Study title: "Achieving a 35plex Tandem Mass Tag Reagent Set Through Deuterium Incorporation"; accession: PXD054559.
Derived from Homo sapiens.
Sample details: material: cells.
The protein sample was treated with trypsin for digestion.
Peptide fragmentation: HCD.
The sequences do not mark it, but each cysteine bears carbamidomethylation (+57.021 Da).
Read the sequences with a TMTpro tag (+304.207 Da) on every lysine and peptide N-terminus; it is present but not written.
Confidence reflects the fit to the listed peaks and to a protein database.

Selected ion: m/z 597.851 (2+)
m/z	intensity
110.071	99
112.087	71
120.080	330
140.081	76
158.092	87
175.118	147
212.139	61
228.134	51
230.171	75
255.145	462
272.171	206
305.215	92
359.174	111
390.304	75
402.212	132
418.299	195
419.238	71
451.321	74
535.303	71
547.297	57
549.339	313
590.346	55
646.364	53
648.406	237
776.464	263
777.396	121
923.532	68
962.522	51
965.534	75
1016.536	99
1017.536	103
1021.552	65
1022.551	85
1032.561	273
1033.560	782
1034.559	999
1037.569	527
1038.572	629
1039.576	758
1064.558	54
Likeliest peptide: IMVQFPR
Certainty: secure, 99%
Modifications: only the fixed ones; Explained intensity: 36%; Bond coverage: 6 of 6; Order not fixed by the main ion series: none
Assignments: R-NH3 immonium = 112.087 | F immonium = 120.080 | y1-NH3 = 158.092 | y1 = 175.118 | y2-NH3 = 255.145 | y2 = 272.171 | whole tag = 305.215 | internal-MVQ = 359.174 | a1 = 390.304 | y3-NH3 = 402.212 | b1 = 418.299 | y3 = 419.238 | y4 = 547.297 | b2 = 549.339 | y5 = 646.364 | b3 = 648.406 | b4 = 776.464 | b5 = 923.532